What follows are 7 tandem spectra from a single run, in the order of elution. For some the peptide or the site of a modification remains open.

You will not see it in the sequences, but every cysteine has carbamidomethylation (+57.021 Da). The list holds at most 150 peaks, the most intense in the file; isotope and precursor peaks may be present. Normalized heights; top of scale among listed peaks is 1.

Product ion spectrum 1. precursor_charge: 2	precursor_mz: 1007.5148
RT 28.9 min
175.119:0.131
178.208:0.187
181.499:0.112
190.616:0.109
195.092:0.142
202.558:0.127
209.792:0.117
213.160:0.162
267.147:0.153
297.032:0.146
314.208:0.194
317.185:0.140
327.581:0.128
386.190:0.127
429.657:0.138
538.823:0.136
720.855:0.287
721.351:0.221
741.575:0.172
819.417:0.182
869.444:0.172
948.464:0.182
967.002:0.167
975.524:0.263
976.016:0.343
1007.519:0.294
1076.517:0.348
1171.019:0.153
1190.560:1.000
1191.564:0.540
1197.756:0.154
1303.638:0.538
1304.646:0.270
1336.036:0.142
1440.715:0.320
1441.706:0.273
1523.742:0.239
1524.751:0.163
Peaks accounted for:
- 175.119: y1
- 213.160: b2
- 314.208: b3
- 720.855: y12(2+)
- 721.351: y12(2+)+i
- 819.417: y7
- 948.464: y8
- 1007.519: parent(2+)
- 1076.517: y9
- 1190.560: y10
- 1191.564: y10+i
- 1303.638: y11
- 1304.646: y11+i
- 1440.715: y12
- 1523.742: y13-64
- 1524.751: y13-64+i
ID: IVTLM[+15.9949]HINQENCGTLVR, firm, 99%
Molecular formula: C84H144N26O27S2 | From protein: Uncharacterized protein (Fjoh_4600, A5FB20) | Location: 100-116 | Stretches of unproven order: I1-V2, L4-M5, N11-V16

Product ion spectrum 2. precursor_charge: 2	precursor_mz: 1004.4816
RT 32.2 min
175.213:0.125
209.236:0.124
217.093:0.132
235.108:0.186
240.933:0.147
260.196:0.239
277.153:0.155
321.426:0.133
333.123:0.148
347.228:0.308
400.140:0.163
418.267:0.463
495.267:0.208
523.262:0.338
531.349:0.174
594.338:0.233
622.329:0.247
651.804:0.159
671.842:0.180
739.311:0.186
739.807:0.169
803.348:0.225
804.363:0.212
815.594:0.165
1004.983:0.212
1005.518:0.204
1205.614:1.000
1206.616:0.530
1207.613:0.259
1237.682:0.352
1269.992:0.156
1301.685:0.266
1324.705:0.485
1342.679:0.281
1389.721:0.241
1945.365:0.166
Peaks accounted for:
- 235.108: b2
- 260.196: y2
- 333.123: internal MNS
- 347.228: y3
- 418.267: y4
- 531.349: y5
- 671.842: y12(2+)
- 739.311: b13(2+)
- 739.807: b13(2+)+i
- 803.348: b7
- 1205.614: y11
- 1206.616: y11+i
- 1207.613: y11+2i
- 1342.679: y12
ID: AYMNSVHPDYNNAIASLK, good, 90%
Molecular formula: C88H134N24O28S | From protein: TPR repeat-containing protein (Fjoh_0488, A5FMN9) | Location: 131-148 | Stretches of unproven order: A1-Y2, M3-V6, P8-A13, L17-K18

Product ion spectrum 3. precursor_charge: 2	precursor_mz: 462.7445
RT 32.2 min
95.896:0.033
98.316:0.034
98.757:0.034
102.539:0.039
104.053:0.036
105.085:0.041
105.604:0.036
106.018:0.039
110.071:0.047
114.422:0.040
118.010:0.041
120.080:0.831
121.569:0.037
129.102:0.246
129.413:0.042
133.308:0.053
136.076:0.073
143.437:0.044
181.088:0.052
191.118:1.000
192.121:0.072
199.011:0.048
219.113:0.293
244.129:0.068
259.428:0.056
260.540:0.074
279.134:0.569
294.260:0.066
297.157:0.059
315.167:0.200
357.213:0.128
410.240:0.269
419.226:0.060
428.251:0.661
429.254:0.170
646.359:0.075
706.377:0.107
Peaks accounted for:
- 120.080: immonium F
- 136.076: immonium Y
- 191.118: a2
- 192.121: a2+i
- 219.113: b2
- 244.129: internal DK
- 279.134: y2
- 315.167: b6-17(2+)
- 357.213: internal DKL
- 428.251: internal ADKL
- 429.254: internal ADKL+i
- 646.359: b6
- 706.377: y6
ID: AFADKLPY, fair, 70%

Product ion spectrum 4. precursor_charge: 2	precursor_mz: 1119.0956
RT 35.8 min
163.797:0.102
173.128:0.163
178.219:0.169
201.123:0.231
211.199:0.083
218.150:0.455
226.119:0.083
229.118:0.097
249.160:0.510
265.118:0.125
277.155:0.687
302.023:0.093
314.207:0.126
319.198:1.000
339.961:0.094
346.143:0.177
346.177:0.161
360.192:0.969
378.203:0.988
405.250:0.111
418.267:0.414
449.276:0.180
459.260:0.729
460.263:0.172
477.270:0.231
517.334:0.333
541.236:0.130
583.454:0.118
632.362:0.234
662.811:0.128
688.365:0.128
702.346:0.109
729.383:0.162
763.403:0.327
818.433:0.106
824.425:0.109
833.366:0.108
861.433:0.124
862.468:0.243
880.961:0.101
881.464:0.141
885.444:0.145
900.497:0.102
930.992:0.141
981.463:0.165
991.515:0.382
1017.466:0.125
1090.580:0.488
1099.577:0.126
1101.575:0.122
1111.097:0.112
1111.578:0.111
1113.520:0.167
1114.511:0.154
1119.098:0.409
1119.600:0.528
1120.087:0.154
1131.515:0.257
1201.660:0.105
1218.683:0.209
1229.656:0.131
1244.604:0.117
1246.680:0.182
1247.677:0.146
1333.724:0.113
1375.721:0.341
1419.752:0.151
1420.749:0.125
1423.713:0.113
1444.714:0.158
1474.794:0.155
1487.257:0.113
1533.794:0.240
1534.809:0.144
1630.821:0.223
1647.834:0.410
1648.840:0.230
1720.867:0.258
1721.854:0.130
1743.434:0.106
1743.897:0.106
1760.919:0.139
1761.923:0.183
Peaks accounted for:
- 201.123: y2-17
- 218.150: y2
- 229.118: internal VE
- 249.160: a2
- 265.118: internal YT
- 277.155: b2
- 314.207: internal TVI
- 319.198: y3
- 346.143: internal VMD
- 360.192: b3-18
- 378.203: b3
- 418.267: y4
- 449.276: a4
- 459.260: b4-18
- 460.263: b4-18+i
- 477.270: b4
- 517.334: y5
- 632.362: y6
- 688.365: b12(2+)
- 729.383: b13-17(2+)
- 763.403: y7
- 818.433: b7
- 824.425: y15(2+)
- 862.468: y8
- 880.961: y16(2+)
- 881.464: y16(2+)+i
- 991.515: y9
- 1090.580: y10
- 1119.098: parent(2+)
- 1119.600: parent(2+)+i
- 1201.660: y11-17
- 1218.683: y11
- 1229.656: b11-17
- 1246.680: b11
- 1247.677: b11+i
- 1375.721: b12
- 1419.752: y13
- 1420.749: y13+i
- 1474.794: b13
- 1533.794: y14
- 1534.809: y14+i
- 1630.821: y15-17
- 1647.834: y15
- 1648.840: y15+i
- 1720.867: b15
- 1743.897: y16-17
- 1760.919: y16
- 1761.923: y16+i
ID: LYTVINNSNKVEVMDVVTAK, firm, 99%
Molecular formula: C98H165N25O32S | From protein: Hypothetical lipoprotein (Fjoh_1874, A5FIR7) | Location: 101-120 | Stretches of unproven order: L1-Y2, S8-N9, A19-K20

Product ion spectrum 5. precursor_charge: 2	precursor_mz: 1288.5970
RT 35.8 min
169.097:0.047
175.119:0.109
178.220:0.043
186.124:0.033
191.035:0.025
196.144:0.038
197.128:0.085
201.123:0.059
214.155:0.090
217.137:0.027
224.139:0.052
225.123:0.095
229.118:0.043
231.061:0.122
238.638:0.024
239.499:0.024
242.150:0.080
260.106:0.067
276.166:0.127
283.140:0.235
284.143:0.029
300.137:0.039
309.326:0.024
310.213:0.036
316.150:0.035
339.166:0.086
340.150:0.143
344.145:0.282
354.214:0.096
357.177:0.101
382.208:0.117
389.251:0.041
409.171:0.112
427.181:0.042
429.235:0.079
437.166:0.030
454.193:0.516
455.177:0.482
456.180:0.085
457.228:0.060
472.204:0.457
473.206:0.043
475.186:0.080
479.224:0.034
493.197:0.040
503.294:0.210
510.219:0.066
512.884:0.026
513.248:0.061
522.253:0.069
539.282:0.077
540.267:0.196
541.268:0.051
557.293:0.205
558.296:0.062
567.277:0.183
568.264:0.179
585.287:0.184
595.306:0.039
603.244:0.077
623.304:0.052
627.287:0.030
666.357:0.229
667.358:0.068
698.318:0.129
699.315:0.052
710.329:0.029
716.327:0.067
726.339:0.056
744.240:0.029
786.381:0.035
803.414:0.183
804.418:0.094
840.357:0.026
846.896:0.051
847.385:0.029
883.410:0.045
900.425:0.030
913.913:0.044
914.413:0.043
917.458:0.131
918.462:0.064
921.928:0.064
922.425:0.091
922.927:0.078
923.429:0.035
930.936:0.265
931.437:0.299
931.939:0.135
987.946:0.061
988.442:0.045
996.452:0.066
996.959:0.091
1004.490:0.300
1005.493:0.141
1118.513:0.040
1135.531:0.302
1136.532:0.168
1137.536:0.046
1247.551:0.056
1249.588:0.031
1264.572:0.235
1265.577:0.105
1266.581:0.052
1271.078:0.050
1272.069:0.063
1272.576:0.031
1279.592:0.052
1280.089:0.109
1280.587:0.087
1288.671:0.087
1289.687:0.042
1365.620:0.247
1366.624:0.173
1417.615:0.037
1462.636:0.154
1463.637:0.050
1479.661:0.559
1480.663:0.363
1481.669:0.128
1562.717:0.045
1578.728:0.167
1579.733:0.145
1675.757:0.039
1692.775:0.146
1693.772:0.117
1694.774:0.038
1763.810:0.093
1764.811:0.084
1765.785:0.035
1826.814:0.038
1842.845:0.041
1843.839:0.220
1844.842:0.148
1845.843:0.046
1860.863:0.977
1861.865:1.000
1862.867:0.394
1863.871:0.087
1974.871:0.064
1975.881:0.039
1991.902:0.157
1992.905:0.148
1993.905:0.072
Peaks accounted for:
- 169.097: internal PA
- 175.119: y1
- 201.123: internal LD-28
- 214.155: a2
- 224.139: b2-18
- 225.123: b2-17
- 229.118: internal LD
- 231.061: internal DD
- 242.150: b2
- 276.166: y2
- 283.140: internal PAN
- 284.143: internal PAN+i
- 300.137: internal MPA
- 339.166: b3-18
- 340.150: b3-17
- 344.145: internal LDD
- 357.177: b3
- 382.208: internal PANV
- 389.251: y3
- 454.193: b4-18
- 455.177: b4-17
- 456.180: b4-17+i
- 457.228: internal LDDI
- 472.204: b4
- 473.206: b4+i
- 475.186: internal DDIM
- 503.294: y4
- 557.293: a5
- 558.296: a5+i
- 567.277: b5-18
- 568.264: b5-17
- 585.287: b5
- 666.357: y5
- 667.358: y5+i
- 698.318: b6-18
- 699.315: b6-18+i
- 716.327: b6
- 803.414: y6
- 804.418: y6+i
- 846.896: y14(2+)
- 900.425: y7-17
- 917.458: y7
- 918.462: y7+i
- 921.928: y16-18(2+)
- 922.425: y16-17(2+)
- 922.927: y16-17(2+)+i
- 923.429: y16-17(2+)+2i
- 930.936: y16(2+)
- 931.437: y16(2+)+i
- 931.939: y16(2+)+2i
- 987.946: y17-17(2+)
- 988.442: y17-17(2+)+i
- 996.452: y17(2+)
- 996.959: y17(2+)+i
- 1004.490: y8
- 1005.493: y8+i
- 1118.513: y9-17
- 1135.531: y9
- 1136.532: y9+i
- 1137.536: y9+2i
- 1247.551: y10-17
- 1264.572: y10
- 1265.577: y10+i
- 1266.581: y10+2i
- 1279.592: parent-18(2+)
- 1280.089: parent-17(2+)
- 1280.587: parent-17(2+)+i
- 1365.620: y11
- 1366.624: y11+i
- 1462.636: y12-17
- 1463.637: y12-17+i
- 1479.661: y12
- 1480.663: y12+i
- 1481.669: y12+2i
- 1578.728: y13
- 1579.733: y13+i
- 1675.757: y14-17
- 1692.775: y14
- 1693.772: y14+i
- 1694.774: y14+2i
- 1763.810: y15
- 1764.811: y15+i
- 1842.845: y16-18
- 1843.839: y16-17
- 1844.842: y16-17+i
- 1845.843: y16-17+2i
- 1860.863: y16
- 1861.865: y16+i
- 1862.867: y16+2i
- 1863.871: y16+3i
- 1974.871: y17-17
- 1975.881: y17-17+i
- 1991.902: y17
- 1992.905: y17+i
- 1993.905: y17+2i
ID: QLDDIMPANVNTEMSNHYNITR, firm, 99%
Molecular formula: C107H170N32O38S2 | From protein: Alanine dehydrogenase (Fjoh_0022, A5FP13) | Location: 206-227 | Stretches of unproven order: Q1-L2

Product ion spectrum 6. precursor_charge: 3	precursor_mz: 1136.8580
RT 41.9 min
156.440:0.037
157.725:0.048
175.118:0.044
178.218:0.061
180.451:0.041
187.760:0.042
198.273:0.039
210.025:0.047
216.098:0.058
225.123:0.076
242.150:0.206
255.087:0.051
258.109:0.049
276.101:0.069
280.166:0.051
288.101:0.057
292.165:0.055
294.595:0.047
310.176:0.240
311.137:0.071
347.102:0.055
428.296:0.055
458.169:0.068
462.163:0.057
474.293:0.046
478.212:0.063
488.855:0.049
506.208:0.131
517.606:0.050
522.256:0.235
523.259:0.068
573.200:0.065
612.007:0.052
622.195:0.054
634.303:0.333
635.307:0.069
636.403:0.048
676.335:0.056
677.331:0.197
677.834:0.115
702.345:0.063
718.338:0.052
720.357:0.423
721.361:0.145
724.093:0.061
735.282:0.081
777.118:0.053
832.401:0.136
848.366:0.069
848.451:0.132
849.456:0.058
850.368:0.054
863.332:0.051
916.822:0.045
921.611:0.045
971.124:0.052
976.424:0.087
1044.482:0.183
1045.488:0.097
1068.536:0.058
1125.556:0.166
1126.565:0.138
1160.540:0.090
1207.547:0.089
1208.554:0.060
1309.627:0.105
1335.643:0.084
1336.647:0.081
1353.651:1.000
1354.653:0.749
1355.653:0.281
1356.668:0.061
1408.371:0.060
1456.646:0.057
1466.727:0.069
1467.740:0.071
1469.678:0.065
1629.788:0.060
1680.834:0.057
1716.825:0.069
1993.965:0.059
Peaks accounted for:
- 216.098: internal QS
- 225.123: b2-17
- 242.150: b2
- 258.109: internal GAE
- 276.101: internal SGM
- 292.165: y2-18
- 310.176: y2
- 347.102: internal ADC
- 506.208: internal PMGGY
- 522.256: y4
- 523.259: y4+i
- 634.303: internal PMGGYK
- 635.307: internal PMGGYK+i
- 677.331: y12(2+)
- 677.834: y12(2+)+i
- 702.345: y6-18
- 720.357: y6
- 721.361: y6+i
- 848.451: y7
- 849.456: y7+i
- 863.332: b8
- 976.424: b9
- 1068.536: y9
- 1125.556: y10
- 1126.565: y10+i
- 1160.540: b11
- 1335.643: y12-18
- 1336.647: y12-18+i
- 1353.651: y12
- 1354.653: y12+i
- 1355.653: y12+2i
- 1456.646: b15-18
- 1466.727: y13
- 1467.740: y13+i
- 1629.788: y14
- 1716.825: y15
ID: IQSGMADCIIAGGAESMSYIPMGGYKPTPDYK, good, 90%
Molecular formula: C148H230N36O48S4 | From protein: acetyl-CoA C-acyltransferase (Fjoh_4755, A5FAL9) | Location: 105-136 | Stretches of unproven order: I1-Q2, S3-C8, I10-A11, G12-M17, P21-M22, G24-Y25, P27-T28, P29-D30, Y31-K32

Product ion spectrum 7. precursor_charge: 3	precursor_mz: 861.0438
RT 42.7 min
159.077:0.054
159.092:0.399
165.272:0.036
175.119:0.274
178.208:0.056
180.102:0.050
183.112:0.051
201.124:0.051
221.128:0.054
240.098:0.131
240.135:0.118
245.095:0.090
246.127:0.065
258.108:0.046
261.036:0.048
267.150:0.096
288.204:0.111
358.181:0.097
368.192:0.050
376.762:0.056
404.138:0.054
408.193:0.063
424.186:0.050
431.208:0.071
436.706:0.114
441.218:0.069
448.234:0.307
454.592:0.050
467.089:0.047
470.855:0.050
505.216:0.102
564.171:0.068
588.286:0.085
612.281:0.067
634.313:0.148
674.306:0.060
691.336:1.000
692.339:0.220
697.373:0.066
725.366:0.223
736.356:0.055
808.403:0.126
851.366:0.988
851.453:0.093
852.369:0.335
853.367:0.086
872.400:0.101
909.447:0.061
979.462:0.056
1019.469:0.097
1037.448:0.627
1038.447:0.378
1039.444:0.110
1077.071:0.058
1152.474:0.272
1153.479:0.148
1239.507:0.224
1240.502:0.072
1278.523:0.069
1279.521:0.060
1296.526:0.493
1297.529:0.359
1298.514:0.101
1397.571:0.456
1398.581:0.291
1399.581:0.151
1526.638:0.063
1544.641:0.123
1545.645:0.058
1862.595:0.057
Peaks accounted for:
- 159.077: internal TG
- 159.092: immonium W
- 175.119: y1
- 240.098: b2-18
- 245.095: internal PM[+15.9949]
- 258.108: b2
- 288.204: y2
- 358.181: internal PM[+15.9949]L
- 368.192: b3-18
- 404.138: internal WCG
- 408.193: internal LM[+15.9949]F
- 431.208: y3-17
- 436.706: b7-18(2+)
- 448.234: y3
- 505.216: internal PM[+15.9949]LM[+15.9949]
- 564.171: internal CGWC
- 612.281: b5-18
- 634.313: y4
- 674.306: y5-17
- 691.336: y5
- 692.339: y5+i
- 725.366: b6-18
- 851.366: y6
- 852.369: y6+i
- 853.367: y6+2i
- 872.400: b7-18
- 1019.469: b8-18
- 1037.448: y7
- 1038.447: y7+i
- 1039.444: y7+2i
- 1152.474: y8
- 1153.479: y8+i
- 1239.507: y9
- 1240.502: y9+i
- 1278.523: y10-18
- 1279.521: y10-18+i
- 1296.526: y10
- 1297.529: y10+i
- 1397.571: y11
- 1398.581: y11+i
- 1399.581: y11+2i
- 1544.641: y12
- 1545.645: y12+i
ID: EQKPM[+15.9949]LM[+15.9949]FFTGSDWCGWCIR, firm, 99%
Molecular formula: C114H165N29O32S4 | From protein: Thioredoxin domain-containing protein (Fjoh_1422, A5FK10) | Location: 38-57 | Stretches of unproven order: E1-Q2, K3-F8

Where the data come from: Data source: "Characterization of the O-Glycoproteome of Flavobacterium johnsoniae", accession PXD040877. The sample material stems from Flavobacterium johnsoniae UW101. Sample conditions: strain: UW101; extract: SDS-PAGE gel bands, trypsin digest. The peptides come from proteins digested with trypsin. These spectra were measured on Orbitrap Fusion Lumos.